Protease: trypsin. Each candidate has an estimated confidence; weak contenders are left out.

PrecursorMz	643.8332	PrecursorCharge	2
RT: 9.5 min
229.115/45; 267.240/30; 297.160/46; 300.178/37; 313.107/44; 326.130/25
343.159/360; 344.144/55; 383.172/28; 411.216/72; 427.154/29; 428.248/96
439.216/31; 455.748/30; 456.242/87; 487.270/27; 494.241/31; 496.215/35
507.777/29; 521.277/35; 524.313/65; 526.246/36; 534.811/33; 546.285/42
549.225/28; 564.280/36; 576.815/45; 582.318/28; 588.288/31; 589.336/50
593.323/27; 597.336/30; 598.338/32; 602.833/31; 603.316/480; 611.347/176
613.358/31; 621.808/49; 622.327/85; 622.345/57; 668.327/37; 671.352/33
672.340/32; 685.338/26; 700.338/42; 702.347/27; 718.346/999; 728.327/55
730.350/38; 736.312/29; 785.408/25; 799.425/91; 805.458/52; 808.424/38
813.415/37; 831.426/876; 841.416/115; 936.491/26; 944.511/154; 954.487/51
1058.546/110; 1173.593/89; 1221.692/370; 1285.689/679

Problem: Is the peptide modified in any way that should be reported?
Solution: None to report.

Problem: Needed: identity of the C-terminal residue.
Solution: R, arginine.

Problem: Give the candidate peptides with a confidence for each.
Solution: LDNLLDGGTNVR (99%)

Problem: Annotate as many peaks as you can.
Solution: 718.35 is y7 | 831.43 is y8 | 603.32 is y6 | 343.16 is b3 | 944.51 is y9 | 1058.55 is y10 | 428.25 is a4 | 456.24 is b4 | 229.12 is b2 | 700.34 is y7-H2O | 813.42 is y8-H2O | 439.22 is b4-NH3 | 326.13 is b3-NH3

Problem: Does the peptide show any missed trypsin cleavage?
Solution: Zero.

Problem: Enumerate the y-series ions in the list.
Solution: y6, y7, y8, y9 and y10.